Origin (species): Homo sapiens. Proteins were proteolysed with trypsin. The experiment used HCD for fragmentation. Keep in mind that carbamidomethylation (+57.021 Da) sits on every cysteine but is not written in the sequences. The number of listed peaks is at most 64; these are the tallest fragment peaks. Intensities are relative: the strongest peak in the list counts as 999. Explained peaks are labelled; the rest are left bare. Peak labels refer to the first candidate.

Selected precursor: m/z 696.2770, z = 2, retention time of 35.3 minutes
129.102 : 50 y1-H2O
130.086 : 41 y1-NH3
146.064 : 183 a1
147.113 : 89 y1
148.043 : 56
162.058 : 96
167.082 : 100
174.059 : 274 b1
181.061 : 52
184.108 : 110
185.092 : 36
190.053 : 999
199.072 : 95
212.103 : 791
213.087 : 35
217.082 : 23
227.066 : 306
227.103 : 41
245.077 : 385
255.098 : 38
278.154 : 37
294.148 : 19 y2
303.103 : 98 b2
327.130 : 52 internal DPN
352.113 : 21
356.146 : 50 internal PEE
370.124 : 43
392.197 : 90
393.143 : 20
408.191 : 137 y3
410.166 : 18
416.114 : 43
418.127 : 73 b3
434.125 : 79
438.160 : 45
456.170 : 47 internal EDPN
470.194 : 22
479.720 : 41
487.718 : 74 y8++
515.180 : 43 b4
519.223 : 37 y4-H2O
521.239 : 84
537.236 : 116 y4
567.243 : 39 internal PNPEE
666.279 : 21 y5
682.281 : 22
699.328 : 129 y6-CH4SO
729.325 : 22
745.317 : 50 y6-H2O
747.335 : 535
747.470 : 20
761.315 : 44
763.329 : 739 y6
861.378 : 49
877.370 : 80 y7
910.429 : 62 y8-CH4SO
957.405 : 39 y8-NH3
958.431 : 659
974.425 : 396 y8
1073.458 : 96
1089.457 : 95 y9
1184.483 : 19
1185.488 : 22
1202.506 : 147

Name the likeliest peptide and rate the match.
[Acetyl]-MEDPNPEENM[Oxidation]K
Chance of being right: 95%
Other contenders: n/a

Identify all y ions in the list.
y1, y2, y3, y4, y5, y6, y7, y8 and y9.

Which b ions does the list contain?
b1, b2, b3 and b4.

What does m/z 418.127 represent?
It is b3 at m/z 418.127: the first 3 residues (MED), charge 1+.